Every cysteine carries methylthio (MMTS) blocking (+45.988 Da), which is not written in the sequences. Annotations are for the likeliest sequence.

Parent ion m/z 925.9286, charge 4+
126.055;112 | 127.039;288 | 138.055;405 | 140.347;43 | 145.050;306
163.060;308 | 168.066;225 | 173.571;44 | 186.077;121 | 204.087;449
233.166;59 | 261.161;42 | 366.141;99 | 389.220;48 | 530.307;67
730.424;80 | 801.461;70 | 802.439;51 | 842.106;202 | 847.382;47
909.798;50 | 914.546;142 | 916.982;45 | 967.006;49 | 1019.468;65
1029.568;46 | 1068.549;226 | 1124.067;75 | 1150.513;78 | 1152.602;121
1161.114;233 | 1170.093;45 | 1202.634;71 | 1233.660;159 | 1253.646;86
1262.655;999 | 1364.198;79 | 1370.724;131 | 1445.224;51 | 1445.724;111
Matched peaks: y4 530.307 | y6 +SI 730.424 | y7 +A 801.461 | y8 +L 914.546 | y9 +D 1029.568 | y11 +GF 1233.660 | y12 +H 1370.724 | y17^2+ 967.006 | b2 +LF 261.161 | b3 +Q 389.220 | a2 233.166 | ox HexNAc fragment 138.055 | ox HexNAc-2H2O 168.066 | ox HexNAc-H2O 186.077 | ox HexNAc 204.087 | ox HexHexNAc 366.141 | Y1^3+ 842.106 | Y2^3+ 909.798 | Y0^2+ 1161.114 | Y1^2+ 1262.655 | Y2^2+ 1364.198 | Y3^2+ 1445.224 | Y3^2+ isotope 1445.724
Potential peptides:
  LFQPN[+1378.4757]HTIHGFDLASINIQR picked at isotope +1 (0.90)
Modifications: an N-glycan of composition HexNAc2Hex6 on N5; Intensity explained: 66%; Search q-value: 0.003; Protein match: Lactoperoxidase (Lpo, Q5SW46); Protein's organism: Mus musculus

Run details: Species of origin: Mus musculus. The sample: material: lacrimal gland; strain: NOR/LtJ (NOD-derived); health: Sjögren's disease model (dry eye); time: 38 weeks of age; extract: urea lysate, S-Trap tryptic digest. Digestion was done with trypsin. Instrument: Orbitrap Fusion ETD, HCD.